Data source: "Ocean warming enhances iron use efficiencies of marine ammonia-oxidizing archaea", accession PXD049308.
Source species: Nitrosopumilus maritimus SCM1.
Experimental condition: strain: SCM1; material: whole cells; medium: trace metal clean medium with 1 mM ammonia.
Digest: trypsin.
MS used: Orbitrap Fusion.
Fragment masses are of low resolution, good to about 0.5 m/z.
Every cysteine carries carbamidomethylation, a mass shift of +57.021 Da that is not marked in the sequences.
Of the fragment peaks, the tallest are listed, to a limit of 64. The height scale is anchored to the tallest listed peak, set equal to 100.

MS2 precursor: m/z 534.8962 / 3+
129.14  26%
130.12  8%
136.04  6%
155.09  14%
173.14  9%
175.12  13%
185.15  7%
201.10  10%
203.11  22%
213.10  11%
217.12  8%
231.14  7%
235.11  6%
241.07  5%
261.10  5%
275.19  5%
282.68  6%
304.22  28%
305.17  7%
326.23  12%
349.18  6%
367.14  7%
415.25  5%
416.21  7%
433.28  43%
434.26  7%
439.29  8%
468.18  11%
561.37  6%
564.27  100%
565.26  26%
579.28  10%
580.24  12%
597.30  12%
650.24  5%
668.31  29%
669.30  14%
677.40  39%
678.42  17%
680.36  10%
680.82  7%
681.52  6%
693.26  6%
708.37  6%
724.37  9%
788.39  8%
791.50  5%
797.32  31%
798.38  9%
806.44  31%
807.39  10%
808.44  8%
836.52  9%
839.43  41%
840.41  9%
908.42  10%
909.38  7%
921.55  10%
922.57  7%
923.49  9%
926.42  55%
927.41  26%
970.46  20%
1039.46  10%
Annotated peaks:
mz,ion
564.27,y4
926.42,b8
433.28,y3
677.40,y5
806.44,y6
797.32,b7
668.31,b6
304.22,y2
927.41,b8 M+1
565.26,y4 M+1
678.42,y5 M+1
669.30,b6 M+1
175.12,y1
580.24,b5-NH3
597.30,b5
213.10,b2-NH3
468.18,b4 or y7^2
579.28,b5-H2O
807.39,y6 M+1
908.42,b8-H2O
1039.46,b9
798.38,b7 M+1
217.12,y3^2
788.39,y6-H2O
367.14,b3
434.26,y3 M+1
416.21,y3-NH3
349.18,b3-H2O
282.68,y4^2
415.25,y3-H2O
ID: NDHTEAEEIMEER
Confidence in the match: very strong
Modifications: none
Theoretical neutral mass: 1601.6628 Da
Matched intensity: 64%
Bond coverage: 9 of 12
Protein match: Membrane protein-like protein (Nmar_0620, A9A387)
Organism: Nitrosopumilus maritimus
Precursor neutral mass: 1601.667 Da
Order taken from the database: N1-H3, T4-E5